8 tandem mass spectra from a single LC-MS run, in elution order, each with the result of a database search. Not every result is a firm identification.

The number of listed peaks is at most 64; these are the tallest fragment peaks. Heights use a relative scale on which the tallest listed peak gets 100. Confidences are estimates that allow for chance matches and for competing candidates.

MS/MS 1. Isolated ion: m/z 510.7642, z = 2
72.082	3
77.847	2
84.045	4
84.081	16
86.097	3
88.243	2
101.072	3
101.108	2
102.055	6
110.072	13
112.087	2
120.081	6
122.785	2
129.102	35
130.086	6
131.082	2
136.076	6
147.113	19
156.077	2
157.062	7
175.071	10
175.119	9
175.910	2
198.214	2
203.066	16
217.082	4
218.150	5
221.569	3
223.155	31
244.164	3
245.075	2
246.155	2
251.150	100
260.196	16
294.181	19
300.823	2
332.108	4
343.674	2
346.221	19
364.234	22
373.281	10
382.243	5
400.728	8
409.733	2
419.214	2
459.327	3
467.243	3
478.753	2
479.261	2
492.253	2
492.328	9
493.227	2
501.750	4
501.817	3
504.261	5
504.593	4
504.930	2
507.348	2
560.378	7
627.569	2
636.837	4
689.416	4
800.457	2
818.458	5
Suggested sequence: SDEETLKAK
Estimated confidence: very high, 99%
Fragment ions:
72.082	3	none
77.847	2	none
84.045	4	imm E-H2O
84.081	16	imm K-NH3
86.097	3	imm L/I
88.243	2	none
101.072	3	none
101.108	2	imm K
102.055	6	imm E
110.072	13	none
112.087	2	none
120.081	6	none
122.785	2	none
129.102	35	y1-H2O+
130.086	6	y1-NH3+
131.082	2	none
136.076	6	none
147.113	19	y1+
156.077	2	none
157.062	7	none
175.071	10	a2+
175.119	9	none
175.910	2	none
198.214	2	none
203.066	16	b2+
217.082	4	none
218.150	5	y2+
221.569	3	none
223.155	31	none
244.164	3	none
245.075	2	none
246.155	2	none
251.150	100	none
260.196	16	none
294.181	19	none
300.823	2	none
332.108	4	b3+
343.674	2	none
346.221	19	none
364.234	22	none
373.281	10	none
382.243	5	none
400.728	8	y7-H2O++
409.733	2	y7++
419.214	2	none
459.327	3	y4+
467.243	3	y8++
478.753	2	none
479.261	2	none
492.253	2	none
492.328	9	none
493.227	2	none
501.750	4	precursor-H2O++
501.817	3	none
504.261	5	none
504.593	4	none
504.930	2	none
507.348	2	none
560.378	7	y5+
627.569	2	none
636.837	4	none
689.416	4	y6+
800.457	2	y7-H2O+
818.458	5	y7+

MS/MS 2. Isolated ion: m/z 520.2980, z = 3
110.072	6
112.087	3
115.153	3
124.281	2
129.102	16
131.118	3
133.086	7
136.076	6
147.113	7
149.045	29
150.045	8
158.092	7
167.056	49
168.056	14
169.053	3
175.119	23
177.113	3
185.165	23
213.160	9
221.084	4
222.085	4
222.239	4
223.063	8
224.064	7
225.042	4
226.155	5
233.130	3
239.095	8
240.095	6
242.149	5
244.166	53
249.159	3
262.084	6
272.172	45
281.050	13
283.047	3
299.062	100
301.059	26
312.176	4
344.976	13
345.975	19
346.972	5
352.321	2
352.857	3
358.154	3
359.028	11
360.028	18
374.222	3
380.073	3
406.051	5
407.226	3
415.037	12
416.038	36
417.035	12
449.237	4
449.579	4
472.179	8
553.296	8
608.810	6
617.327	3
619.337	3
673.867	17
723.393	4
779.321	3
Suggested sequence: LVLQKDDKGIHHR
Estimated confidence: very high, 99%
Fragment ions:
110.072	6	imm H
112.087	3	imm R-NH3
115.153	3	none
124.281	2	none
129.102	16	none
131.118	3	none
133.086	7	none
136.076	6	none
147.113	7	none
149.045	29	none
150.045	8	none
158.092	7	y1-NH3+
167.056	49	none
168.056	14	none
169.053	3	none
175.119	23	y1+
177.113	3	none
185.165	23	a2+
213.160	9	b2+
221.084	4	none
222.085	4	none
222.239	4	none
223.063	8	none
224.064	7	none
225.042	4	none
226.155	5	none
233.130	3	none
239.095	8	none
240.095	6	none
242.149	5	none
244.166	53	none
249.159	3	none
262.084	6	none
272.172	45	none
281.050	13	none
283.047	3	none
299.062	100	none
301.059	26	none
312.176	4	y2+
344.976	13	none
345.975	19	none
346.972	5	none
352.321	2	none
352.857	3	none
358.154	3	none
359.028	11	none
360.028	18	none
374.222	3	y6++
380.073	3	none
406.051	5	none
407.226	3	none
415.037	12	none
416.038	36	none
417.035	12	none
449.237	4	y3+
449.579	4	y11+++
472.179	8	none
553.296	8	y9++
608.810	6	y10-NH3++
617.327	3	y10++
619.337	3	y5+
673.867	17	y11++
723.393	4	none
779.321	3	none

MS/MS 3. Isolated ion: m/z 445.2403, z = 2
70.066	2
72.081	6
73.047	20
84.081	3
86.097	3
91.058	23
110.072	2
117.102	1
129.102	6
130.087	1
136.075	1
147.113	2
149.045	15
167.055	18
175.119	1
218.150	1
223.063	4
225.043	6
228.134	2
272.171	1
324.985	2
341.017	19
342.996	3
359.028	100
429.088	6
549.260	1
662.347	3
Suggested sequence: VQLTEGSR
Estimated confidence: moderate, 70%
Runners-up: GIGVSSNGAK - very low, 10%
Different peptides fit this precursor.
Fragment ions for the first candidate:
70.066	2	none
72.081	6	imm V
73.047	20	none
84.081	3	none
86.097	3	imm L/I
91.058	23	none
110.072	2	none
117.102	1	none
129.102	6	none
130.087	1	none
136.075	1	none
147.113	2	none
149.045	15	none
167.055	18	none
175.119	1	y1+
218.150	1	none
223.063	4	none
225.043	6	none
228.134	2	b2+
272.171	1	none
324.985	2	none
341.017	19	none
342.996	3	none
359.028	100	none
429.088	6	none
549.260	1	y5+
662.347	3	y6+

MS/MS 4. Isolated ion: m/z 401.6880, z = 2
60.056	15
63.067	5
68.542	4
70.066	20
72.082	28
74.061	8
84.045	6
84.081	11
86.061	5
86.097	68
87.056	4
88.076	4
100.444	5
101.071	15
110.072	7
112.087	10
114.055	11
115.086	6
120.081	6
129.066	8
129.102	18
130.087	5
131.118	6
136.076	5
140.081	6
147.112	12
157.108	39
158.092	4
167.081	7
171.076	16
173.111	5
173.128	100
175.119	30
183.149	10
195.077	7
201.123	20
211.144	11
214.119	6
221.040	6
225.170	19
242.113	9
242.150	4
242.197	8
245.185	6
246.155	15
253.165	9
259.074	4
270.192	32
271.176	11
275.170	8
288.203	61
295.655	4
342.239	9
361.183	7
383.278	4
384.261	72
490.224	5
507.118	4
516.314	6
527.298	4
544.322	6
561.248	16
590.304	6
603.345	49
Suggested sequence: [+42.0106]-AGAAEDAR
Estimated confidence: high, 90%
Fragment ions:
60.056	15	none
63.067	5	none
68.542	4	none
70.066	20	none
72.082	28	none
74.061	8	none
84.045	6	imm E-H2O
84.081	11	none
86.061	5	a1+
86.097	68	none
87.056	4	none
88.076	4	none
100.444	5	none
101.071	15	none
110.072	7	none
112.087	10	imm R-NH3
114.055	11	b1+
115.086	6	none
120.081	6	none
129.066	8	none
129.102	18	none
130.087	5	none
131.118	6	none
136.076	5	none
140.081	6	none
147.112	12	none
157.108	39	y1-H2O+
158.092	4	y1-NH3+
167.081	7	none
171.076	16	b2+
173.111	5	none
173.128	100	none
175.119	30	y1+
183.149	10	none
195.077	7	none
201.123	20	none
211.144	11	none
214.119	6	a3+
221.040	6	none
225.170	19	none
242.113	9	b3+
242.150	4	none
242.197	8	none
245.185	6	none
246.155	15	y2+
253.165	9	none
259.074	4	none
270.192	32	none
271.176	11	none
275.170	8	none
288.203	61	none
295.655	4	none
342.239	9	none
361.183	7	y3+
383.278	4	none
384.261	72	none
490.224	5	y4+
507.118	4	none
516.314	6	none
527.298	4	none
544.322	6	none
561.248	16	none
590.304	6	none
603.345	49	none

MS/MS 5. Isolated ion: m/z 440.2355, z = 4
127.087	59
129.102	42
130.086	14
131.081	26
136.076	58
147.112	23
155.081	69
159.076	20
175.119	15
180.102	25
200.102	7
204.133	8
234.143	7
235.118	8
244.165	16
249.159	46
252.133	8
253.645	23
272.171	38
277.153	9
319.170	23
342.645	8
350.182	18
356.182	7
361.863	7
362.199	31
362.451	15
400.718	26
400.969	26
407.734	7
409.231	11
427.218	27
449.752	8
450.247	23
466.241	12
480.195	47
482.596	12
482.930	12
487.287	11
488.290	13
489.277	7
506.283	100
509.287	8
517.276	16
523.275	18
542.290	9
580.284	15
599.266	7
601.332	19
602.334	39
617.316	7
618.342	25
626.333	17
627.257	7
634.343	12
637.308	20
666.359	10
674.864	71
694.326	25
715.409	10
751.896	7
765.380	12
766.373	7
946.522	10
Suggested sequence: GTPGPPPAHGAALQPHPR
Estimated confidence: very high, 99%
Fragment ions:
127.087	59	none
129.102	42	none
130.086	14	none
131.081	26	a2+
136.076	58	none
147.112	23	none
155.081	69	none
159.076	20	b2+
175.119	15	y1+
180.102	25	none
200.102	7	GAA internal
204.133	8	none
234.143	7	none
235.118	8	none
244.165	16	none
249.159	46	none
252.133	8	PGP internal
253.645	23	y4++
272.171	38	y2+
277.153	9	none
319.170	23	none
342.645	8	none
350.182	18	none
356.182	7	none
361.863	7	y10+++
362.199	31	none
362.451	15	none
400.718	26	y16++++
400.969	26	y16++++ iso1
407.734	7	none
409.231	11	y3+
427.218	27	none
449.752	8	none
450.247	23	y13+++
466.241	12	none
480.195	47	none
482.596	12	y14+++
482.930	12	y14+++ iso1
487.287	11	none
488.290	13	none
489.277	7	none
506.283	100	y4+
509.287	8	none
517.276	16	PGPPPA internal
523.275	18	none
542.290	9	y10++
580.284	15	none
599.266	7	none
601.332	19	none
602.334	39	none
617.316	7	y5-NH3+
618.342	25	none
626.333	17	y12++
627.257	7	none
634.343	12	y5+
637.308	20	none
666.359	10	none
674.864	71	y13++
694.326	25	none
715.409	10	none
751.896	7	y15++
765.380	12	none
766.373	7	none
946.522	10	y9+

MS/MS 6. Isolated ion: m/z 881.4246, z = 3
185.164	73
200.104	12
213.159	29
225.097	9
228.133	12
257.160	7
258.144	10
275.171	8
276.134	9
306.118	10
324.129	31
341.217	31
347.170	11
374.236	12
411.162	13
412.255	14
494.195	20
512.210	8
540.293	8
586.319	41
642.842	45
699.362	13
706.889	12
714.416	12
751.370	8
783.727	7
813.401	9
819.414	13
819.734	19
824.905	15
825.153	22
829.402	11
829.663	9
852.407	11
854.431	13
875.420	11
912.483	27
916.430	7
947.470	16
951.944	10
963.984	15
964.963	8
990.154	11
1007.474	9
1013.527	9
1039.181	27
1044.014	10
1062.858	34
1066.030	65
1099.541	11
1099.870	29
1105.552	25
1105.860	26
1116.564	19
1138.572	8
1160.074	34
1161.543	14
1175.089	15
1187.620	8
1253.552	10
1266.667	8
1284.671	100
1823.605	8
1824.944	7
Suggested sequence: DAHSTPYYYARPQTLPLSYQDR
Estimated confidence: low, 60%
Fragment ions:
185.164	73	none
200.104	12	none
213.159	29	none
225.097	9	none
228.133	12	none
257.160	7	none
258.144	10	none
275.171	8	none
276.134	9	none
306.118	10	b3-H2O+
324.129	31	b3+
341.217	31	none
347.170	11	none
374.236	12	none
411.162	13	b4+
412.255	14	none
494.195	20	b5-H2O+
512.210	8	b5+
540.293	8	none
586.319	41	none
642.842	45	none
699.362	13	none
706.889	12	none
714.416	12	none
751.370	8	none
783.727	7	none
813.401	9	none
819.414	13	none
819.734	19	none
824.905	15	none
825.153	22	none
829.402	11	none
829.663	9	none
852.407	11	none
854.431	13	y14++
875.420	11	precursor-H2O+++
912.483	27	none
916.430	7	none
947.470	16	none
951.944	10	none
963.984	15	none
964.963	8	none
990.154	11	none
1007.474	9	none
1013.527	9	none
1039.181	27	none
1044.014	10	none
1062.858	34	none
1066.030	65	y17++
1099.541	11	none
1099.870	29	none
1105.552	25	none
1105.860	26	none
1116.564	19	y18++
1138.572	8	none
1160.074	34	y19++
1161.543	14	none
1175.089	15	none
1187.620	8	none
1253.552	10	none
1266.667	8	none
1284.671	100	none
1823.605	8	none
1824.944	7	none

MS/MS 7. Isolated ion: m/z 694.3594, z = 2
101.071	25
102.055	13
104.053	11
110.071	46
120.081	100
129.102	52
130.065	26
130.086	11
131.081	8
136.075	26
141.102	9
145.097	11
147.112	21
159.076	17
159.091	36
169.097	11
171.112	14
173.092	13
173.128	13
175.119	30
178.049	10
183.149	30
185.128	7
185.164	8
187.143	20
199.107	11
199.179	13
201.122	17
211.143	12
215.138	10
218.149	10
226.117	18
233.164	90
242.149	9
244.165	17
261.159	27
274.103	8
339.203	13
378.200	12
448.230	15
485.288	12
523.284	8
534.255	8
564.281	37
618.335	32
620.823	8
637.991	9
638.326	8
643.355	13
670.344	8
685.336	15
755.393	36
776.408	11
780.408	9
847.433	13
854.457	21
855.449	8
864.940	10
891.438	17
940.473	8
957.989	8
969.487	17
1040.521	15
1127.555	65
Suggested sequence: FISADVHGIWSR
Estimated confidence: very high, 99%
Fragment ions:
101.071	25	none
102.055	13	none
104.053	11	none
110.071	46	imm H
120.081	100	imm F
129.102	52	none
130.065	26	none
130.086	11	none
131.081	8	SA-CO internal
136.075	26	none
141.102	9	none
145.097	11	none
147.112	21	none
159.076	17	SA internal
159.091	36	imm W
169.097	11	none
171.112	14	GI internal
173.092	13	none
173.128	13	IS-CO internal
175.119	30	y1+
178.049	10	none
183.149	30	none
185.128	7	none
185.164	8	none
187.143	20	none
199.107	11	none
199.179	13	none
201.122	17	IS internal
211.143	12	none
215.138	10	none
218.149	10	none
226.117	18	none
233.164	90	a2+
242.149	9	none
244.165	17	none
261.159	27	b2+
274.103	8	SAD internal
339.203	13	none
378.200	12	y6++
448.230	15	y3+
485.288	12	none
523.284	8	none
534.255	8	b5+
564.281	37	y10++
618.335	32	y5+
620.823	8	y11++
637.991	9	none
638.326	8	none
643.355	13	none
670.344	8	none
685.336	15	none
755.393	36	y6+
776.408	11	none
780.408	9	none
847.433	13	none
854.457	21	y7+
855.449	8	none
864.940	10	none
891.438	17	none
940.473	8	none
957.989	8	none
969.487	17	y8+
1040.521	15	y9+
1127.555	65	y10+

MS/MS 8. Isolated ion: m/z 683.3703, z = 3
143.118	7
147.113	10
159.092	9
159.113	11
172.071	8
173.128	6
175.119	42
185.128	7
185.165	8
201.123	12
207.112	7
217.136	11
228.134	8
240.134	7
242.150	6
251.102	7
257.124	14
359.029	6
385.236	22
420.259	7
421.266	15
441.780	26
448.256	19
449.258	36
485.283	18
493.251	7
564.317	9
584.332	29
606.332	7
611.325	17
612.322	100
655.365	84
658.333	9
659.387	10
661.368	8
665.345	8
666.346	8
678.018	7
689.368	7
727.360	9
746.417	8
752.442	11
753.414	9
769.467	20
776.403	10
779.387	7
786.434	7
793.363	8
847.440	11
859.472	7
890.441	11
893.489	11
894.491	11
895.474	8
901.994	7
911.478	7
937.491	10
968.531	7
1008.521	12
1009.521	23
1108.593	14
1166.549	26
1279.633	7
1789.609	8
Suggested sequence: LQREAEYFELPELVRR
Estimated confidence: high, 90%
Fragment ions:
143.118	7	none
147.113	10	none
159.092	9	none
159.113	11	none
172.071	8	none
173.128	6	none
175.119	42	y1+
185.128	7	none
185.165	8	none
201.123	12	none
207.112	7	none
217.136	11	none
228.134	8	none
240.134	7	none
242.150	6	b2+
251.102	7	none
257.124	14	none
359.029	6	none
385.236	22	y6++
420.259	7	none
421.266	15	none
441.780	26	y7++
448.256	19	none
449.258	36	none
485.283	18	none
493.251	7	none
564.317	9	none
584.332	29	none
606.332	7	none
611.325	17	none
612.322	100	none
655.365	84	none
658.333	9	none
659.387	10	none
661.368	8	y10++
665.345	8	none
666.346	8	none
678.018	7	none
689.368	7	none
727.360	9	none
746.417	8	none
752.442	11	y6-NH3+
753.414	9	none
769.467	20	y6+
776.403	10	none
779.387	7	none
786.434	7	none
793.363	8	none
847.440	11	none
859.472	7	none
890.441	11	b7+
893.489	11	none
894.491	11	none
895.474	8	y14-NH3++
901.994	7	none
911.478	7	none
937.491	10	b15++
968.531	7	none
1008.521	12	none
1009.521	23	none
1108.593	14	none
1166.549	26	b9+
1279.633	7	b10+
1789.609	8	none

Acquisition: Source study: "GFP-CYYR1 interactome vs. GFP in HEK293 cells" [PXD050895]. Sample: Homo sapiens. The study asks which proteins interact with the previously uncharacterised protein CYYR1. HEK293 cells were transfected with GFP-CYYR1 or GFP alone, and lysates were purified on GFP-Trap resin and compared by label-free quantitative proteomics, with five biological replicates per condition. Sample conditions: strain: HEK293; material: cell lysate; extract: GFP-Trap affinity pull-down. Proteins were digested with trypsin. Fragmentation was carried out by HCD, with Q Exactive HF-X as the instrument.